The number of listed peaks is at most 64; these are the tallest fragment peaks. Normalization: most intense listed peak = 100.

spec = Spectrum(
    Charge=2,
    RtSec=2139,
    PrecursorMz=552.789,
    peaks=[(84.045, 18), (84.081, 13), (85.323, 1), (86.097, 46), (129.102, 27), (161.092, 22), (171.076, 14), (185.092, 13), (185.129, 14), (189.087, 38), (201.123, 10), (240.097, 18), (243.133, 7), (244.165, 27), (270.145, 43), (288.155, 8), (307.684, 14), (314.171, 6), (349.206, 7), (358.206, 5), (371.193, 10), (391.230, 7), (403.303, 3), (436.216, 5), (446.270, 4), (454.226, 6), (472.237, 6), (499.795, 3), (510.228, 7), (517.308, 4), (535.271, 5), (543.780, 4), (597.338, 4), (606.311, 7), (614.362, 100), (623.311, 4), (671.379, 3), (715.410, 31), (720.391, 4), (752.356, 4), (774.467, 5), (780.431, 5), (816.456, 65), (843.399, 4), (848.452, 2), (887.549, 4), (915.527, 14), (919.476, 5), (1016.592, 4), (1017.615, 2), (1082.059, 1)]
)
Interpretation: QQQSELFPK (0.98)
Modified residues: none; Elemental formula: C49H77N13O16; Monoisotopic mass: 1103.5611 Da; Share of listed intensity explained: 25%; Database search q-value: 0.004; Stretches of unproven order: S4-L6, P8-K9
Labelled peaks: 84.045 immonium E-H2O; 84.081 immonium K-NH3; 86.097 immonium L/I; 129.102 y(1)-H2O; 240.097 b(2)-NH3; 244.165 y(2); 391.230 y(3); 543.780 prec-H2O++; 720.391 y(6); 843.399 b(7)-H2O; 848.452 y(7)
Another precursor seems to contribute: LAEALASATEK, charge 2, m/z 552.30; its peaks: 185.129 b(2); 314.171 b(3); 535.271 y(5); 606.311 y(6); 919.476 y(9)

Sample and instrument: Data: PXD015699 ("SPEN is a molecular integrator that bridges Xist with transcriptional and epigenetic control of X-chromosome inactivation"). In terms of species, the sample is from Mus musculus. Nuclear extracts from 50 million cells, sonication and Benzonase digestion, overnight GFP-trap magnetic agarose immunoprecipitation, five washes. The sample: material: nuclear extract; extract: GFP-trap immunoprecipitate. Cleaved with trypsin. The measurements used Q Exactive HF-X as the mass spectrometer and HCD for fragmentation.